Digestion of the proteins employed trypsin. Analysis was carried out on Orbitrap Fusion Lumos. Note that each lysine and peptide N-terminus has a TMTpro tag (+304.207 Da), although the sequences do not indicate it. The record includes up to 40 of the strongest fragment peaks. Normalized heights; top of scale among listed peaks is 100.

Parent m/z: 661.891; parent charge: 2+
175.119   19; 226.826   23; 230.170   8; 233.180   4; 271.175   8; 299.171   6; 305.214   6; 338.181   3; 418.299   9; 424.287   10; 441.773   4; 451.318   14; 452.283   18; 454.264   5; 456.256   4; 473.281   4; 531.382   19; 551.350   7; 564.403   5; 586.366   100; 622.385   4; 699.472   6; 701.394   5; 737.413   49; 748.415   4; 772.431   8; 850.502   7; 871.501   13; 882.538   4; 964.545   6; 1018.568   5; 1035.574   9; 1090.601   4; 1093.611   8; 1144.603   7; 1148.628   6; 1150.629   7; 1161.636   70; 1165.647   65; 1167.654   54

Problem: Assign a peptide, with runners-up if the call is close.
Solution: FVADIGGALR, confident, 99%

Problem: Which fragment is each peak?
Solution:
y1: 175.119
y2-NH3: 271.175
internal IGGA: 299.171
whole tag: 305.214
a1: 424.287
b1: 452.283
y5-NH3: 456.256
y5: 473.281
b2: 551.350
y6: 586.366
b3: 622.385
y7: 701.394
b4: 737.413
y8: 772.431
b5: 850.502
y9: 871.501
b7: 964.545
b8: 1035.574

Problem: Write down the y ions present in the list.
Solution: y1, y5, y6, y7, y8 and y9.